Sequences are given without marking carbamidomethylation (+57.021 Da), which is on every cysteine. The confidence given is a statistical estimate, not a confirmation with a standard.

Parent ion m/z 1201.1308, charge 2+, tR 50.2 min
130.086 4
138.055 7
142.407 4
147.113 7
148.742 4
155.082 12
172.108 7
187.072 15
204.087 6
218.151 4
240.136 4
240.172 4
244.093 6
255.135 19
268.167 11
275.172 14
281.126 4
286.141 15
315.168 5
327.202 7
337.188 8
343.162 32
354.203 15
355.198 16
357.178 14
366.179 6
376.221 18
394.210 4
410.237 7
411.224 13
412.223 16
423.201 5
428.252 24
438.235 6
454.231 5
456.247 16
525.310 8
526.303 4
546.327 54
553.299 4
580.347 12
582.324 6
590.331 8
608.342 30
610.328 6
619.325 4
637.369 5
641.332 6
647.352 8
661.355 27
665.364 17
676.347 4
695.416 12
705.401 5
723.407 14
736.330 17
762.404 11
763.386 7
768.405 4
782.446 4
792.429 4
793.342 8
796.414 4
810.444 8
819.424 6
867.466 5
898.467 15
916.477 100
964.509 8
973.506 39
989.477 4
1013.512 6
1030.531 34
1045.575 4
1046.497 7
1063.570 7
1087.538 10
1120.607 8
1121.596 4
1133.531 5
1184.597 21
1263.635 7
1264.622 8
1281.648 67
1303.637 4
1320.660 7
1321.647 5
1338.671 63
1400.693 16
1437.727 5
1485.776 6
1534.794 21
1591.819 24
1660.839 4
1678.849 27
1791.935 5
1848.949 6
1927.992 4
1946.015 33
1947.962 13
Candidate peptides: {"GEVGLPGLSGPVGPPGNPGTN(+0.98)GLTGAK": "secure, 99%"}
Precursor mass error: +7.7 ppm
Precursor neutral mass: 2400.247 Da
Ion assignments: y_1 147.113, y_2 218.151, y_3 275.172, y_4 376.221, y_6 546.327, y_7 661.355, y_8 762.404, y_9 819.424, y_10 916.477, y_11 1030.531, y_12 1087.538, y_13 1184.597, y_14 1281.648, y_14++ 641.332, y_15 1338.671, y_16 1437.727, y_17 1534.794, y_18 1591.819, y_18++ 796.414, y_19 1678.849, y_20 1791.935, y_21 1848.949, y_22 1946.015, y_22++ 973.506, b_2 187.072, b_3 286.141, b_4 343.162, b_5 456.247, b_6 553.299, b_7 610.328, b_8 723.407, b_9 810.444, b_10 867.466, b_11 964.509, b_13 1120.607, b_17 1485.776, y_1-NH3 130.086, y_10-H2O 898.467, y_14-H2O 1263.635, y_14-NH3 1264.622, y_15-H2O 1320.660, y_15-NH3 1321.647, y_19-H2O 1660.839, y_22-H2O 1927.992, b_5-H2O 438.235, b_8-H2O 705.401, b_9-H2O 792.429, b_12-H2O 1045.575, a_4 315.168, a_5 428.252, a_7 582.324, a_8 695.416, a_9 782.446, int(PG) 155.082, int(GLP) 268.167, int(PGLS) 355.198, int(PPGN) 366.179, int(PGLSG) 412.223, int(PGNPG) 423.201

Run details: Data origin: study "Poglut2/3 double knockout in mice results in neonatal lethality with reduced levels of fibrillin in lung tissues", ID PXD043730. Organism of origin: Mus musculus. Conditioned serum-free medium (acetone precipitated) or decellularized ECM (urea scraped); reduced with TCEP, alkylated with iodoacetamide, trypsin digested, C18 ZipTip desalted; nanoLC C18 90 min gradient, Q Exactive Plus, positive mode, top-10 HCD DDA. Proteins were proteolysed with trypsin. MS2 fragmentation method: HCD.